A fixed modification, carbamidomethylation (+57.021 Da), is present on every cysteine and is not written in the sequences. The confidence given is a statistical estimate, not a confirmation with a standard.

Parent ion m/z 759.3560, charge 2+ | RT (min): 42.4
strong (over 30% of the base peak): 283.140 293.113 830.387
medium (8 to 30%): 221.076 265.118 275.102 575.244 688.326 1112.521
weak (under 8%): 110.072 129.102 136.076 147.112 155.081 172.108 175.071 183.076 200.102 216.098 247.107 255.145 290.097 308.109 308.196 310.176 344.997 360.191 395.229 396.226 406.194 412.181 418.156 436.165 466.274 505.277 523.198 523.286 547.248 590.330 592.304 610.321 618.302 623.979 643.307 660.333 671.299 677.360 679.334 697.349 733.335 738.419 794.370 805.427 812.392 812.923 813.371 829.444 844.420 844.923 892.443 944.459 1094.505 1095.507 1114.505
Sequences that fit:
1. EYIPGQPPLSQSSD [90%]
Modified residues: none
Theoretical neutral mass: 1516.7046 Da
Matched intensity: 70%
Protein match: Bifunctional glutamate/proline--tRNA ligase (EPRS1, P07814)
Organism: Homo sapiens
Neutral mass: 1516.697 Da
Annotated peaks: 136.076 -> imm. Y; 155.081 -> int(PG); 175.071 -> int(SS); 216.098 -> int(SQ); 221.076 -> y2; 265.118 -> a2; 275.102 -> b2-H2O; 283.140 -> int(PGQ); 290.097 -> y3-H2O; 293.113 -> b2; 308.109 -> y3; 308.196 -> int(PPL); 395.229 -> int(PPLS); 396.226 -> int(IPGQ); 406.194 -> b3; 418.156 -> y4-H2O; 436.165 -> y4; 523.198 -> y5; 523.286 -> int(PPLSQ); 590.330 -> int(PGQPPL); 610.321 -> int(PPLSQS); 660.333 -> a6; 671.299 -> b6-NH3; 688.326 -> b6; 733.335 -> y7; 830.387 -> y8; 1094.505 -> y11-H2O; 1112.521 -> y11

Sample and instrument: Sample organism: Homo sapiens. Fragmentation = HCD.